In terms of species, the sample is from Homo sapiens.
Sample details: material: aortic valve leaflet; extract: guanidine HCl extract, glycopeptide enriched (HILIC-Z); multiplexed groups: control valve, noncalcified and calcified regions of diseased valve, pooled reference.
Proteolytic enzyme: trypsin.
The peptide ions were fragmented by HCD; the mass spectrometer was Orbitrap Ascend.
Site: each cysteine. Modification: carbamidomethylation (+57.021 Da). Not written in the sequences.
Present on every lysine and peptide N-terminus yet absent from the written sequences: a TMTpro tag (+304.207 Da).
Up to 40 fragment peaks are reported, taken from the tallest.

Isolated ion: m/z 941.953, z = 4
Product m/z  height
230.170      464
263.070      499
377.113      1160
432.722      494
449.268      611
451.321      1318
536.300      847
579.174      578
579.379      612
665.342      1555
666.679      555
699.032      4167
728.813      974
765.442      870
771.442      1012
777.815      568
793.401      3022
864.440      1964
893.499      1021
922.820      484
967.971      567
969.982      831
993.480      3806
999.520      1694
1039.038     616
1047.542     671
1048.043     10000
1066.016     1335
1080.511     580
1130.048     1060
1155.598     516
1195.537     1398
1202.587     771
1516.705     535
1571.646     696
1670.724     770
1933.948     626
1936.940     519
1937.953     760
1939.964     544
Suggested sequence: GSSEQAESDNM[Oxidation]DVPPEDDSKEGAGEQK
Estimated confidence: almost certain, 99%
Next best: none
Modifications: oxidation on M11
Chemical formula: C135[13C]21H249N35[15N]6O63S
Theoretical neutral mass: 3763.7788 Da
Cleavages seen: 16 of 26
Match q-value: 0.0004
Protein: Interleukin enhancer-binding factor 3 (ILF3, Q12906)
Position in protein: 55-81
Species: Homo sapiens
Measured neutral mass: 3763.783 Da
Peak assignments:
- y1, 451.321
- y2, 579.379
- y4, 765.442
- y6, 893.499
- y9²⁺, 771.442
- y13²⁺, 999.520
- y13³⁺, 666.679
- y14²⁺, 1048.043
- y14³⁺, 699.032
- b2, 449.268
- b3, 536.300
- b4, 665.342
- b5, 793.401
- b6, 864.440
- b7, 993.480
- b8, 1080.511
- b9, 1195.537
- b12, 1571.646
- b13, 1670.724
- y14-H2O²⁺, 1039.038
- M[Oxidation]D internal, 263.070
- DNM[Oxidation] internal, 377.113